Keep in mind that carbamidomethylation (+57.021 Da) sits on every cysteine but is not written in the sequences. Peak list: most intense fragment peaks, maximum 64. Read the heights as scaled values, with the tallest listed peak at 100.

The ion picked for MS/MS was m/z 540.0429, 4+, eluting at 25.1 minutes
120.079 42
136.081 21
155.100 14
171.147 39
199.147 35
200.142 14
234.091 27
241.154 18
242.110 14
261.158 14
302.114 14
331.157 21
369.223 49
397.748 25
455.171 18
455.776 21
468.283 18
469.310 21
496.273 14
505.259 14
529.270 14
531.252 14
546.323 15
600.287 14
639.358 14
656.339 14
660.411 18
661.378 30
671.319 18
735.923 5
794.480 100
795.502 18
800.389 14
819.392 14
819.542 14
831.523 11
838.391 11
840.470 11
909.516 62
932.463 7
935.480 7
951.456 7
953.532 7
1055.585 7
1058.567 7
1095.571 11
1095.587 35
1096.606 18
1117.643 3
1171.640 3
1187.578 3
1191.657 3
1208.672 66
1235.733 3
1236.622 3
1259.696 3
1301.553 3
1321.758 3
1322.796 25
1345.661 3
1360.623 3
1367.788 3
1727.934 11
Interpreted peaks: 120.079 -> immonium F; 171.147 -> a(2); 199.147 -> b(2); 261.158 -> int(FL); 302.114 -> int(WD); 369.223 -> y(3); 397.748 -> y(7)++; 468.283 -> y(4); 531.252 -> b(5); 600.287 -> b(6)-H2O; 661.378 -> y(11)++; 671.319 -> b(7)-H2O; 794.480 -> y(7); 909.516 -> y(8); 935.480 -> y(16)-H2O++; 1095.587 -> y(9); 1191.657 -> y(10)-NH3; 1208.672 -> y(10); 1321.758 -> y(11); 1345.661 -> b(12)-H2O; 1727.934 -> y(15)
Putative IDs:
  VVACTSAFLLWDPTKVPPR - firm, 99%
Elemental formula: C100H157N25O26S
Calculated mass: 2156.1452 Da
Backbone bonds with an ion: 10 of 18
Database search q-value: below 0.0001
Protein: Flavin reductase (NADPH) (BLVRB, P30043)
Position in protein: 106-124
Organism: Homo sapiens
Measured neutral mass: 2156.142 Da

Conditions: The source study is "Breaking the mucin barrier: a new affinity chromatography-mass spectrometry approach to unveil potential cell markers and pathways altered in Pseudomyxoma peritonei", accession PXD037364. Species in the dataset: Homo sapiens and Trypanosoma cruzi cruzi. The sample was digested using trypsin. Measured on TripleTOF 6600.